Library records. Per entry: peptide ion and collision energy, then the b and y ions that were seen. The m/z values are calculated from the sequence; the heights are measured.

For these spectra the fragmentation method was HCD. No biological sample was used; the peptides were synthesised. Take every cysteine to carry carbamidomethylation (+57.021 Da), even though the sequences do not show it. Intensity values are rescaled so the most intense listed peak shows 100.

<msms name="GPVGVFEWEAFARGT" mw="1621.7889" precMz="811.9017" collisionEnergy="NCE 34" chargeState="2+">
<productMz>120.066 155.081 254.150 311.171 404.225 410.240 551.294 622.331 751.373 937.453 1066.495 1213.564 1312.632 1369.654 1468.722</productMz>
<abundance>7 69 31 25 8 12 17 20 20 40 37 100 11 46 18</abundance>
<assignment>"y1" "b2" "b3" "b4" "y4" "b5" "y5" "y6" "y7" "y8" "y9" "y10" "y11" "y12" "y13"</assignment>
</msms>

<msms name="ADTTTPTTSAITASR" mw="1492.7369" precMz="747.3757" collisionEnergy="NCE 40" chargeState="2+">
<productMz>175.119 187.071 262.151 288.119 333.188 389.167 434.236 502.772 547.320 553.296 618.357 654.344 705.389 806.437 907.484 1004.537 1105.585 1206.632</productMz>
<abundance>17 20 4 12 6 1 12 1 8 2 10 2 17 18 16 100 7 3</abundance>
<assignment>"y1" "b2" "y2" "b3" "y3" "b4" "y4" "y10^2+" "y5" "y11^2+" "y6" "y13^2+" "y7" "y8" "y9" "y10" "y11" "y12"</assignment>
</msms>

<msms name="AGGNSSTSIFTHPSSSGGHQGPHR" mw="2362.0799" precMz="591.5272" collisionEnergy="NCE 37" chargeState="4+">
<productMz>129.066 175.119 186.087 300.130 366.188 387.162 401.859 409.231 423.210 447.545 466.252 466.726 510.242 530.250 553.758 567.945 594.311 596.956 602.284 630.638 633.286 670.814 721.338 731.370 788.391 794.872 845.413 851.414 894.930 932.445 945.454 988.970 1019.477 1106.509 1203.561 1340.620</productMz>
<abundance>29 34 13 8 6 3 2 12 6 5 45 4 13 13 16 6 29 9 100 7 3 26 17 5 4 34 8 9 16 8 8 3 6 13 60 4</abundance>
<assignment>"b2" "y1" "b3" "b4" "y6^2+" "b5" "y12^3+" "y3" "y8^2+" "y13^3+" "y4" "y9^2+" "y10^2+" "y15^3+" "y11^2+" "y16^3+" "y5" "y17^3+" "y12^2+" "y18^3+" "b20^3+" "y13^2+" "y14^2+" "y6" "y7" "y15^2+" "y8" "y16^2+" "y17^2+" "y9" "y18^2+" "y19^2+" "y10" "y11" "y12" "y13"</assignment>
</msms>

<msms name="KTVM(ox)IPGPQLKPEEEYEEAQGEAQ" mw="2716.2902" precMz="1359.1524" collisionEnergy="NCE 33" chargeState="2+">
<productMz>147.076 218.114 230.150 329.218 347.156 404.178 476.254 532.236 589.338 603.273 686.391 732.316 743.412 861.358 928.977 968.523 993.498 1024.422 1058.019 1064.987 1081.607 1093.538 1157.567 1186.078 1209.702 1250.599 1286.118 1508.602</productMz>
<abundance>24 25 4 10 4 13 24 31 100 21 3 6 11 3 2 6 4 2 10 4 12 9 11 5 21 12 9 3</abundance>
<assignment>"y1" "y2" "b2" "b3" "y3" "y4" "b4" "y5" "b5" "y6" "b6" "y7" "b7" "y8" "b16^2+" "b9" "b17^2+" "y9" "b18^2+" "y19^2+" "b10" "b19^2+" "b20^2+" "b21^2+" "b11" "b22^2+" "b23^2+" "y13"</assignment>
</msms>

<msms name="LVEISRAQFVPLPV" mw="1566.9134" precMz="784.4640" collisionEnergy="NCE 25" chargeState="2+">
<productMz>213.160 215.139 328.223 342.202 425.276 449.261 455.286 522.795 524.344 542.318 557.324 572.330 613.866 620.856 671.413 677.398 698.420 769.457 799.471 870.508 897.515 1026.609 1044.584 1113.641 1143.652 1226.726 1240.705 1353.789 1355.768</productMz>
<abundance>2 100 1 2 24 1 1 5 4 1 1 6 1 7 1 1 1 1 1 1 2 1 5 1 35 1 1 27 1</abundance>
<assignment>"b2" "y2" "y3" "b3" "y4" "b8^2+" "b4" "b9^2+" "y5" "b5" "y10^2+" "b10^2+" "y11^2+" "b11^2+" "y6" "b12^2+" "b6" "b7" "y7" "y8" "b8" "y9" "b9" "y10" "b10" "y11" "b11" "b12" "y12"</assignment>
</msms>

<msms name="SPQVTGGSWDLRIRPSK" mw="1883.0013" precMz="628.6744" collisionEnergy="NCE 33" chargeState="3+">
<productMz>147.113 185.092 313.151 331.198 412.219 435.288 513.267 585.841 657.867 686.378 699.362 736.902 777.413 786.436 850.466 869.568</productMz>
<abundance>16 14 12 6 7 38 3 2 9 42 3 100 8 85 44 2</abundance>
<assignment>"y1" "b2" "b3" "y3" "b4" "y7^2+" "b5" "y9^2+" "y11^2+" "y12^2+" "b13^2+" "y13^2+" "b14^2+" "y14^2+" "y15^2+" "y7"</assignment>
</msms>

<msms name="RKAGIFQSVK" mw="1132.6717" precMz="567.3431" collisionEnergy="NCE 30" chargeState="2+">
<productMz>147.113 246.181 333.213 401.240 444.756 494.290 526.346 608.340 673.414 801.473 888.505 987.573</productMz>
<abundance>100 35 31 12 45 36 16 10 19 35 31 51</abundance>
<assignment>"y1" "y2" "y3" "b7^2+" "b8^2+" "b9^2+" "b5" "y5" "b6" "b7" "b8" "b9"</assignment>
</msms>

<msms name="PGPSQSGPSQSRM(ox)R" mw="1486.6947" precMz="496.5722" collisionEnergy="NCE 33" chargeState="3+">
<productMz>155.081 339.166 439.219 467.730 511.246 575.275 618.791 667.318 695.828</productMz>
<abundance>19 6 8 15 40 24 47 47 100</abundance>
<assignment>"b2" "b4" "y7^2+" "y8^2+" "y9^2+" "y10^2+" "y11^2+" "y12^2+" "y13^2+"</assignment>
</msms>

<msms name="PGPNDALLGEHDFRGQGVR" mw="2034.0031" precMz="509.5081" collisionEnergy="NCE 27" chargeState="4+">
<productMz>155.081 175.119 357.853 366.177 400.867 410.233 419.874 457.569 467.746 481.204 495.264 507.248 516.289 518.943 536.276 551.270 552.241 557.285 595.299 600.797 608.783 620.971 627.650 629.308 646.657 665.325 685.850 742.392 777.910 778.409 819.458 835.424 835.431 892.445 964.473</productMz>
<abundance>8 2 8 3 1 38 11 17 8 16 6 1 1 7 18 2 18 3 3 9 14 1 26 100 26 28 57 16 5 7 1 6 6 6 1</abundance>
<assignment>"b2" "y1" "y9^3+" "b4" "y10^3+" "y7^2+" "y11^3+" "y12^3+" "y8^2+" "b5" "y13^3+" "b14^3+" "y5" "y14^3+" "y9^2+" "b11^2+" "b6" "y15^3+" "y16^3+" "y10^2+" "b12^2+" "b18^3+" "y17^3+" "y11^2+" "y18^3+" "b7" "y12^2+" "y13^2+" "y14^2+" "b8" "y7" "y15^2+" "b9" "y16^2+" "b10"</assignment>
</msms>

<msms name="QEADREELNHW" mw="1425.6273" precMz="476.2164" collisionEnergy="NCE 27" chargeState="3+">
<productMz>205.097 258.108 342.156 456.199 492.238 549.752 569.283 585.270 611.776 649.792 698.326 1085.486</productMz>
<abundance>38 3 17 15 22 39 16 100 9 23 5 4</abundance>
<assignment>"y1" "b2" "y2" "y3" "y7^2+" "y8^2+" "y4" "y9^2+" "b10^2+" "y10^2+" "y5" "b9"</assignment>
</msms>